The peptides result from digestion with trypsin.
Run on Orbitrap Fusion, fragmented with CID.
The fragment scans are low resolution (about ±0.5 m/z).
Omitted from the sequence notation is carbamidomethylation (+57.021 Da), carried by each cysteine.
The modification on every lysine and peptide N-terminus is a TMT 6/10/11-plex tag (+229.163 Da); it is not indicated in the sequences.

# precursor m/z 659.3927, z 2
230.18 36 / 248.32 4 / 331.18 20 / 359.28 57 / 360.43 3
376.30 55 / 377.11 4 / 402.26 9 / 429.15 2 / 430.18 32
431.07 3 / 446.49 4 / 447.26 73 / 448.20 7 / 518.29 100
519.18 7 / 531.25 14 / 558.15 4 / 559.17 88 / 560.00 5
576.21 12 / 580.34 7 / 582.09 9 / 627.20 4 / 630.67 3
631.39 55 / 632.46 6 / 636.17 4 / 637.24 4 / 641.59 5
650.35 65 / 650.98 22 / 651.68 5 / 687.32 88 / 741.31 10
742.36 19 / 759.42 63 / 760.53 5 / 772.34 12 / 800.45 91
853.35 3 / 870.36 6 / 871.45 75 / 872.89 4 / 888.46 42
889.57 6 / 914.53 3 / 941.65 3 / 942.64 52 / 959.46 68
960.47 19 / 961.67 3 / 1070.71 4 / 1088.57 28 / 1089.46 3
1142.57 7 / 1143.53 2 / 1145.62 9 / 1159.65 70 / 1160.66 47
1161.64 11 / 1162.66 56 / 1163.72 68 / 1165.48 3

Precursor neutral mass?
The neutral mass is 1316.771 Da, from (m/z − 1.00728) × 2.

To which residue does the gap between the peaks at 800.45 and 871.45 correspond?
The residue matching the gap of 71.00 is alanine (A), residue mass 71.04.

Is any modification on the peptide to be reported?
No, nothing to report.

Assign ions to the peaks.
y1 = 376.30 | y2 = 447.26 | y3 = 518.29 | y4 = 631.39 | y5 = 759.42 | y6 = 888.46 | y7 = 959.46 | b1 = 359.28 | b2 = 430.18 | b3 = 559.17 | b4 = 687.32 | b5 = 800.45 | b6 = 871.45 | y5-17 = 742.36 | y7-18 = 941.65 | b6-18 = 853.35 | a1 = 331.18 | a2 = 402.26 | a3 = 531.25 | a5 = 772.34 | a7 = 914.53 | p-18^2 = 650.35 | b1 iso1 = 360.43 | y1 iso1 = 377.11 | b2 iso1 = 431.07 | y2 iso1 = 448.20 | y3 iso1 = 519.18 | b3 iso1 = 560.00 | y4 iso1 = 632.46 | y5 iso1 = 760.53 | y6 iso1 = 889.57 | y7 iso1 = 960.47

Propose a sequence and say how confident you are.
EAEQLAAK
Conf.: 99%